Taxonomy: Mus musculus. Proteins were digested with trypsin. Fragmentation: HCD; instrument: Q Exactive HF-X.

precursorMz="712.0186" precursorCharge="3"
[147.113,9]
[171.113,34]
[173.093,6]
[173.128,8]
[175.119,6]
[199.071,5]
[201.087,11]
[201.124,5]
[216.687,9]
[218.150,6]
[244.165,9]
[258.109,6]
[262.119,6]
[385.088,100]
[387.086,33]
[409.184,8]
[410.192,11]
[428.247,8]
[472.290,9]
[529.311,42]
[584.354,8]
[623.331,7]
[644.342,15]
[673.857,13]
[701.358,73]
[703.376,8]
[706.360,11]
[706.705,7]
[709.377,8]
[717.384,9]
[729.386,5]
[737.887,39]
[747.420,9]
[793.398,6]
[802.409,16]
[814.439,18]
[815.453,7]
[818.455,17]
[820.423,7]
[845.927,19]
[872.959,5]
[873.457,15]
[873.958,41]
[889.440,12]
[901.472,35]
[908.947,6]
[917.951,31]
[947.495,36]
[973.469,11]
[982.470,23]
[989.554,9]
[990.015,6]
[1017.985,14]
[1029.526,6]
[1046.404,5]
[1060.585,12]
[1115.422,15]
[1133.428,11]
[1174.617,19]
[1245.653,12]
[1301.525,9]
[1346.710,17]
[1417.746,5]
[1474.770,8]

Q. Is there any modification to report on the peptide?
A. None to report.

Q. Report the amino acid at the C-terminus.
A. That is lysine (K).

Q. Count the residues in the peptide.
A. A total of 21 residues.

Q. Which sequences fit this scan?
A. VAEGSSEGATANIEAYRPSPK
Est. probability: 99%
Alternative assignments: none

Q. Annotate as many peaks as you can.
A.
y1: 147.113
b2: 171.113
internal AT: 173.093
internal AE: 201.087
y2: 244.165
internal AEG: 258.109
y4: 428.247
y5: 584.354
y11++: 623.331
y12++: 673.857
y13++: 709.377
y14++: 737.887
y6: 747.420
y15-H2O++: 793.398
y15++: 802.409
y7: 818.455
y16++: 845.927
y17++: 889.440
y18-H2O++: 908.947
y18++: 917.951
y8: 947.495
y19-H2O++: 973.469
y19++: 982.470
y20++: 1017.985
y9: 1060.585
y10: 1174.617
y11: 1245.653
y12: 1346.710
y13: 1417.746
y14: 1474.770
Another precursor seems to contribute: SSSGSEHSTEGSVSLGDGPLSR [z=3] - y1 175.119, y4 472.290, y5 529.311, y6 644.342, y7 701.358, y8 814.439, y9 901.472, b11 1046.404, b12 1133.428